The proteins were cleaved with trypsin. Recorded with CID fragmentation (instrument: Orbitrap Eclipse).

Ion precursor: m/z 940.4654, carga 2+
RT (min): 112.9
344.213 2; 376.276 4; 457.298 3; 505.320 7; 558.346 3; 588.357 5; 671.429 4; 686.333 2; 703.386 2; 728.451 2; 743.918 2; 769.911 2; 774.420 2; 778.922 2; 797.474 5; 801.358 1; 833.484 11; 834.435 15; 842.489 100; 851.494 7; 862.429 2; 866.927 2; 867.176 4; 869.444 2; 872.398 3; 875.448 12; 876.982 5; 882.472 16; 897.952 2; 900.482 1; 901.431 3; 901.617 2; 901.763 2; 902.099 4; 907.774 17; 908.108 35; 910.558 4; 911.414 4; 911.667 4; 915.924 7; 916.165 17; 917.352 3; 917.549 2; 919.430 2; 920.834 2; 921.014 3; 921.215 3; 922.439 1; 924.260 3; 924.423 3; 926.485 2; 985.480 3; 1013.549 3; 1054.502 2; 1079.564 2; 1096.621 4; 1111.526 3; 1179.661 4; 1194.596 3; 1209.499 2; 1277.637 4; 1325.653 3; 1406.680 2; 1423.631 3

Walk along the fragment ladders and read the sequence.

Precursor: m/z 940.4654; charge: 2+; neutral mass: 1878.916 Da.

From a start of water plus a proton (19.018), the y ions read from the C-terminal end:
y1 376.276: +357.258 = K(+229.16)
y2 505.320: +129.044 = E
y3 686.333: +181.013 = T(+79.97)
y4 801.358: +115.025 = D
y5 872.398: +71.040 = A
y6 985.480: +113.082 = L/I
y 1209.499: +224.019 = a gap, left open
y 1423.631: +214.132 = tentatively L/I + T, order unknown
Remainder from the last y ion to MH+: 456.29 = tentatively A + R, or L/I + N, or Q + V, after taking off the terminal +229.16, order unknown

b ions read from the N-terminal end; the starting point is a proton (1.007):
b1 344.213: +343.206 = N with the terminal +229.16
b2 457.298: +113.085 = L/I
b3 558.346: +101.048 = T
b4 671.429: +113.083 = L/I
b5 728.451: +57.022 = G
b 1079.564: +351.113 = a gap, left open
b 1194.596: +115.032 = D
Taking water and the last b ion from MH+ leaves 667.32 = a gap, left open

Joining the ladders at b 728.451 and y 985.480: 167.00 = S(+79.97)

(tmt)-NITIGS(ph)LADT(ph)EK(tmt) matches; calculated mass 1878.915 Da. The steps do not tell L from I, so the letters chosen there are not shown by the ladders.

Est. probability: 0.99
Peak annotations: 344.213 [b1], 376.276 [y1], 457.298 [b2], 505.320 [y2], 558.346 [b3], 588.357 [y3-H3PO4], 671.429 [b4], 686.333 [y3], 703.386 [y4-H3PO4], 728.451 [b5], 774.420 [y5-H3PO4], 797.474 [b6-H3PO4], 801.358 [y4], 872.398 [y5], 910.558 [b7-H3PO4], 985.480 [y6], 1054.502 [y7-H3PO4], 1079.564 [b8], 1096.621 [b9-H3PO4], 1111.526 [y8-H3PO4], 1194.596 [b9], 1209.499 [y8], 1277.637 [b10-H3PO4], 1325.653 [y10-H3PO4], 1406.680 [b11-H3PO4], 1423.631 [y10]